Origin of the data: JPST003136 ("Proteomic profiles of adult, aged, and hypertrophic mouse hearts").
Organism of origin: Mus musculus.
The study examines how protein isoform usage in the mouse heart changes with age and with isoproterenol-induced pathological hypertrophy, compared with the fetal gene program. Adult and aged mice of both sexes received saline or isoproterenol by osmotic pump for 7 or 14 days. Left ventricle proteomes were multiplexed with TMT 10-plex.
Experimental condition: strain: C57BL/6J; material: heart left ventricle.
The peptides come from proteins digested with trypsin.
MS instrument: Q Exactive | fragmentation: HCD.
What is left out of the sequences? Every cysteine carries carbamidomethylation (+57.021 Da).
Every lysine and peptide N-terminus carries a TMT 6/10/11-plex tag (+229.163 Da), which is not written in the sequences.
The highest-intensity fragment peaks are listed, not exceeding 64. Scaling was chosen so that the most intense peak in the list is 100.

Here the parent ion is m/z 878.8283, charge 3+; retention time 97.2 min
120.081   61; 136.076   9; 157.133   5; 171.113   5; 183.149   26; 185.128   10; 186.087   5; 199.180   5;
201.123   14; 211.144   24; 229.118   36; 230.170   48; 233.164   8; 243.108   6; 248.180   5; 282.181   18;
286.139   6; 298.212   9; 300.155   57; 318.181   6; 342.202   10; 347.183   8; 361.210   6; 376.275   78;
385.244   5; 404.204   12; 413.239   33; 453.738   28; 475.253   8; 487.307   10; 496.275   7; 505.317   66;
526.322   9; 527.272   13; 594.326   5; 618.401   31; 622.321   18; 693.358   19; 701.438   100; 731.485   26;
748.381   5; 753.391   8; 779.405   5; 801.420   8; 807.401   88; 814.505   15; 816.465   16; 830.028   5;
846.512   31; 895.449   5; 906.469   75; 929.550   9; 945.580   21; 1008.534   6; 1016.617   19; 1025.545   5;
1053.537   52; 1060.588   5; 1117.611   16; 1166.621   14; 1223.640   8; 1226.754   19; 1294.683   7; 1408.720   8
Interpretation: MNFANVFIGANPLAVDLLEK
Certainty: confident, 99%
Formula: C116[13C]8H198N26[15N]2O32S; Calculated mass: 2633.4657 Da; Cleavages seen: 18 of 19; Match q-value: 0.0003; From protein: Mitogen-activated protein kinase 14 (Mapk14, P47811); Protein positions: 268-287; Order not shown by the fragments: P12-L13
Peak identities:
imm. F 120.081
int(LA-CO) 157.133
int(IG) 171.113
int(PL-CO) 183.149
int(LA) 185.128
int(AN) 186.087
int(DL-CO) 201.123
int(PL) 211.144
int(DL) 229.118
cleaved tag 230.170
int(GAN) 243.108
int(PLA) 282.181
int(AVD) 286.139
int(FIG) 318.181
int(DLL) 342.202
b1 361.210
y1 376.275
b2 475.253
y2-H2O 487.307
int(PLAVD) 496.275
y2 505.317
a3 594.326
y3 618.401
b3 622.321
b4 693.358
y4 731.485
a5 779.405
b5 807.401
y5 846.512
b6 906.469
y6 945.580
y7 1016.617
a7 1025.545
b7 1053.537
b8 1166.621
b9 1223.640
y9 1226.754
b10 1294.683
b11 1408.720